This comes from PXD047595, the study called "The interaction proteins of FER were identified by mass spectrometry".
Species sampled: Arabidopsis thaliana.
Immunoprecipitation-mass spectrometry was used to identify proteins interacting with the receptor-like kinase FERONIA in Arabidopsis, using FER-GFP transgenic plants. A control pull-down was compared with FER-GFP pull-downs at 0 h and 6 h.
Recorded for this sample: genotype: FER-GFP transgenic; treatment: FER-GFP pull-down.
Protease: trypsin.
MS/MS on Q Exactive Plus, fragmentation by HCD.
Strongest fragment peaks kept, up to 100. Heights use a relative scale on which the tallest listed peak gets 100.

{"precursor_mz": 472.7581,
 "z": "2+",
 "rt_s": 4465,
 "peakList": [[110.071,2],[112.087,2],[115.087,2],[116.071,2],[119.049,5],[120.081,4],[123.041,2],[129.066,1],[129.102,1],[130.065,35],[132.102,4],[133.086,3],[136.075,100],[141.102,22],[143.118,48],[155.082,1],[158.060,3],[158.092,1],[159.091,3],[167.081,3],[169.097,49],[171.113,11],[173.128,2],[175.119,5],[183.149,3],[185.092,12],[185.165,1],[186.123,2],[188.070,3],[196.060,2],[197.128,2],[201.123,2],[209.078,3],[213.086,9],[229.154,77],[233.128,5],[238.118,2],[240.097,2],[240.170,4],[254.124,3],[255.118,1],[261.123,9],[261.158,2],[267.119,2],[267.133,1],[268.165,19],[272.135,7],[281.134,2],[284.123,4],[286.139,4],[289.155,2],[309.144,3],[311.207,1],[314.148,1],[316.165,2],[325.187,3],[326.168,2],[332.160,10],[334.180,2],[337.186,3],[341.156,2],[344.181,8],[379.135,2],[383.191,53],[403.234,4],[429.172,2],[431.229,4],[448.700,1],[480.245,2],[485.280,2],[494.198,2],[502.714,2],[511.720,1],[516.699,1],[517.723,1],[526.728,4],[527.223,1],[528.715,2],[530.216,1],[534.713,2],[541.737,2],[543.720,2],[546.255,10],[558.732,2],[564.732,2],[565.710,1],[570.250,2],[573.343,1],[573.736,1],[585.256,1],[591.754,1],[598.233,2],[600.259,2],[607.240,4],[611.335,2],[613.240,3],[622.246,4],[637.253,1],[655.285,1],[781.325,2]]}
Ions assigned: y(1) +L = 132.102 | y(2) +P = 229.154 | y(3) +D = 344.181 | y(6) +PAV = 611.335 | b(2) +GI = 171.113 | b(4) +YP = 431.229 | y(3)-H2O = 326.168 | b(3)-H2O = 316.165 | a(2) = 143.118 | a(4) = 403.234 | internal-PAV = 268.165 | internal-AVD = 286.139 | internal-YPA = 332.160 | internal-PAVD = 383.191 | internal-PAVDP = 480.245 | imm Y = 136.075
Best candidate: GIYPAVDPL
Match probability: 98%
Monoisotopic mass: 943.5015 Da
Share of listed intensity explained: 53%
Cleavages seen: 6 of 8
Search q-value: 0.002
Specificity: one end was not made by the enzyme
Residues the ladder does not order: G1-I2, A5-V6